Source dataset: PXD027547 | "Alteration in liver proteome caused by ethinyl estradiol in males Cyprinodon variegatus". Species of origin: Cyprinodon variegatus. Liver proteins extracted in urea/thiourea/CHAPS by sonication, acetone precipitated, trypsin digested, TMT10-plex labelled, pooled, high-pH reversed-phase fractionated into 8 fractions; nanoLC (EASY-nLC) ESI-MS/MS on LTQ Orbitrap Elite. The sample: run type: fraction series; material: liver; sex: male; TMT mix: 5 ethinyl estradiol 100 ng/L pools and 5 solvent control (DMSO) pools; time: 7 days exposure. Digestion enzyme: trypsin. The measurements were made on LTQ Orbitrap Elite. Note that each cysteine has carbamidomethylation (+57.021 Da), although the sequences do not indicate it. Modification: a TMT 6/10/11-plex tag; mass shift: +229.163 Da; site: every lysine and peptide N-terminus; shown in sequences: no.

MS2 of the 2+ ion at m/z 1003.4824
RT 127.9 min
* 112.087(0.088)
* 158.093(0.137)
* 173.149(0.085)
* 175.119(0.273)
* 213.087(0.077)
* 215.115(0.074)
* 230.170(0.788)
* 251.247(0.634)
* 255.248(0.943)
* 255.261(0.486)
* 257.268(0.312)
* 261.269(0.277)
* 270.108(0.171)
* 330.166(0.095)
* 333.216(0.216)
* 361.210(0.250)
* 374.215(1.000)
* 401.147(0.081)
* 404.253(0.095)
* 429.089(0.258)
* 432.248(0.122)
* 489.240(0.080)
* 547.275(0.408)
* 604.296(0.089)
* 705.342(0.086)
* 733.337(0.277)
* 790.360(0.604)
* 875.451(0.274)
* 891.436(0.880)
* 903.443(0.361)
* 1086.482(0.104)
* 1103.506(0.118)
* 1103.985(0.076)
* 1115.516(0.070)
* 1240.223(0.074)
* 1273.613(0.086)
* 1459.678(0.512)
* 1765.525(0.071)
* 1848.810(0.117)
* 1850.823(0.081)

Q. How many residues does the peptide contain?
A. Its length is 18 residues.

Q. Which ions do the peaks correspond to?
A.
y1 +R 175.119
y4 +AAG 374.215
y5 +D 489.240
y9 891.436
y11 +PD 1103.506
y13 +GL 1273.613
y15 +GE 1459.678
b1 +M 361.210
b2 +A 432.248
b3 +D 547.275
b4 +G 604.296
b5 +E 733.337
b6 +G 790.360
b7 +L 903.443
b9 +PD 1115.516
y1-NH3 158.093
y2-NH3 215.115
y11-NH3 1086.482
a1 333.216
a2 404.253
a5 705.342
a7 875.451
int(PD) 213.087
int(PDG) 270.108
int(TLD) 330.166
int(PDGM) 401.147
immonium R-NH3 112.087
intact tag 230.170

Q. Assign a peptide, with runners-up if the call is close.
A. MADGEGLPDGMTLDAAGR
Confidence in the match: 99%
Could also be: none close

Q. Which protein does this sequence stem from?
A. Regucalcin (A0A3Q2DBZ5), residues 195 to 212 (not unique: other genes encoding it, 1).

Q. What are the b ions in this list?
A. b1, b2, b3, b4, b5, b6, b7 and b9.

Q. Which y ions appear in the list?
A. y1, y4, y5, y9, y11, y13 and y15.

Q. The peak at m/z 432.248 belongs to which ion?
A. m/z: 432.248 | Ion: b2 | Description: the first 2 residues (MA), charge 1+